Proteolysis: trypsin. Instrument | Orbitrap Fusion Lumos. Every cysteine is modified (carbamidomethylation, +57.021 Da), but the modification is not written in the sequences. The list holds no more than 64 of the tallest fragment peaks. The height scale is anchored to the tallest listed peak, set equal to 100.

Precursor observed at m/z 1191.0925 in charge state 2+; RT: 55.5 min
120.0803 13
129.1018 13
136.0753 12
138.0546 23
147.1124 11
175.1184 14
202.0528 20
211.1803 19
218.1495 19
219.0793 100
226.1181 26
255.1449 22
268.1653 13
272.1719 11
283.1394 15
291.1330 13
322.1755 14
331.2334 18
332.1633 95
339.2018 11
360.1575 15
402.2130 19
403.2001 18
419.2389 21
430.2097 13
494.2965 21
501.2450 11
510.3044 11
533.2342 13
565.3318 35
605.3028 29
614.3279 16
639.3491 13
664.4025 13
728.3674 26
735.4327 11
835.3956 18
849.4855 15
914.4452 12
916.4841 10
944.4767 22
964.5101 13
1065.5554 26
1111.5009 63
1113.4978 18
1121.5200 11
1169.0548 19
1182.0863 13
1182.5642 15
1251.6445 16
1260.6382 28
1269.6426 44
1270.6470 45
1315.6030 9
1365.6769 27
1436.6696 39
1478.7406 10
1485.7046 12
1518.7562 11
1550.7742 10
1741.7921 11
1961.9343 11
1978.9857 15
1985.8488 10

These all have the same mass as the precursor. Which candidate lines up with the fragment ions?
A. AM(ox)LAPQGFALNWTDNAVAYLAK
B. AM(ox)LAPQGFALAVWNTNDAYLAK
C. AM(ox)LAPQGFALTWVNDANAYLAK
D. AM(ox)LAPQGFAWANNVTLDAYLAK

Final answer: A, AM(ox)LAPQGFALNWTDNAVAYLAK.

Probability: 90%
Peak identities: 120.08: imm(F), 129.10: y1-H2O, 136.08: imm(Y), 147.11: y1, 218.15: y2, 219.08: b2, 268.17: b3-CH4SO, 283.14: internal-PQG, 331.23: y3, 332.16: b3, 339.20: b4-CH4SO, 403.20: b4, 430.21: internal-PQGF, 494.30: y4, 501.25: internal-PQGFA, 565.33: y5, 614.33: internal-PQGFAL, 664.40: y6, 735.43: y7, 849.49: y8, 964.51: y9, 1065.56: y10, 1182.09: precursor-H2O++, 1251.64: y11, 1365.68: y12, 1978.99: y18